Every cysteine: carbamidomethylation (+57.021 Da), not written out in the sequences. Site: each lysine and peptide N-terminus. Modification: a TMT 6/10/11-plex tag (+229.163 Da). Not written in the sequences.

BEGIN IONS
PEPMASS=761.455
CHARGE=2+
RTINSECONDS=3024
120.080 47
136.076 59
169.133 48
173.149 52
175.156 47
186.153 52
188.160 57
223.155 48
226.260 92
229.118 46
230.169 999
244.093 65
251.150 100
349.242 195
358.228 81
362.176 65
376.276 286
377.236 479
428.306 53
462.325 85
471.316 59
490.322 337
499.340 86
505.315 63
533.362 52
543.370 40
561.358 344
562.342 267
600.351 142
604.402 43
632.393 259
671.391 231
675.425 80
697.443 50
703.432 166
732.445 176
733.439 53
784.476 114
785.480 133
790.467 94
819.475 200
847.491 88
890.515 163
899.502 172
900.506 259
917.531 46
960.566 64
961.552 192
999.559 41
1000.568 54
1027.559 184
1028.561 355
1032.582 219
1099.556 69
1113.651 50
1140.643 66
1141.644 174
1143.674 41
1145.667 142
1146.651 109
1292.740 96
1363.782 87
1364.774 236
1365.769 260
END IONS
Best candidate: FLAAASGLGEK 99%
Formula: C64[13C]8H118N14[15N]2O19 | Monoisotopic mass: 1520.8968 Da | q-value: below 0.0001 | Source protein: tRNA (32-2'-O)-methyltransferase regulator THADA (THADA, Q6YHU6) | Protein's organism: Homo sapiens | Measured neutral mass: 1520.895 Da | Order taken from the database: none
Ion assignments: y1 at 376.276, y2 at 505.315, y3 at 562.342, y4 at 675.425, y5 at 732.445, y6 at 819.475, y7 at 890.515, y8 at 961.552, y9 at 1032.582, y10 at 1145.667, b1 at 377.236, b2 at 490.322, b3 at 561.358, b4 at 632.393, b5 at 703.432, b6 at 790.467, b7 at 847.491, b8 at 960.566, b10 at 1146.651, a1 at 349.242, a2 at 462.325, a3 at 533.362, a4 at 604.402, immonium F at 120.080, cleaved tag at 230.169

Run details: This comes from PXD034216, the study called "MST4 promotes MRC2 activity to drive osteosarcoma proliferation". Sample: Homo sapiens. Sample conditions: strain: SaOS-2; material: osteosarcoma cells; tmt mix: MST4 overexpression and empty vector control, three replicates each. Protease: trypsin. These are HCD spectra acquired on Orbitrap Fusion.